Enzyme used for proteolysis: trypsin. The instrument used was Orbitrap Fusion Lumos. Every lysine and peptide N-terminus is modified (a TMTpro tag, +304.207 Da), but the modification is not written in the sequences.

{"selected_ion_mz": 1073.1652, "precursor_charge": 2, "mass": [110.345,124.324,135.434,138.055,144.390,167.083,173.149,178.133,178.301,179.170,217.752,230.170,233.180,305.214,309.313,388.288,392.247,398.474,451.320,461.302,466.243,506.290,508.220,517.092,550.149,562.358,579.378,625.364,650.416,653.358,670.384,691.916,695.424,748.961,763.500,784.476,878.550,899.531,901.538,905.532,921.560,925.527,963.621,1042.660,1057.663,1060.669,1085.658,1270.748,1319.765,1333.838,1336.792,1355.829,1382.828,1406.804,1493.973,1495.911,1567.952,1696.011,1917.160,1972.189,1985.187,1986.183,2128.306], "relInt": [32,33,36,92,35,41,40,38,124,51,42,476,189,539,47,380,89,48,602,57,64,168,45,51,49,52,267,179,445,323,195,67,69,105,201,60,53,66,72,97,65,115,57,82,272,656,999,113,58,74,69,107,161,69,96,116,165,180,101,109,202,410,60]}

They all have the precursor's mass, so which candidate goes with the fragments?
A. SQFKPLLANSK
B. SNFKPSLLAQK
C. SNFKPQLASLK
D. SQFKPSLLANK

SNFKPSLLAQK, choice B.

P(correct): 99%
Ion assignments:
| m/z | ion |
|---|---|
| 451.320 | y1 |
| 579.378 | y2 |
| 650.416 | y3 |
| 763.500 | y4 |
| 963.621 | y6 |
| 1060.669 | y7 |
| 392.247 | b1 |
| 506.290 | b2 |
| 653.358 | b3 |
| 1085.658 | b4 |
| 1382.828 | b7 |
| 691.916 | b7^2+ |
| 1495.911 | b8 |
| 562.358 | y2-NH3 |
| 1042.660 | y7-H2O |
| 625.364 | a3 |
| 1057.663 | a4 |
| 305.214 | whole tag |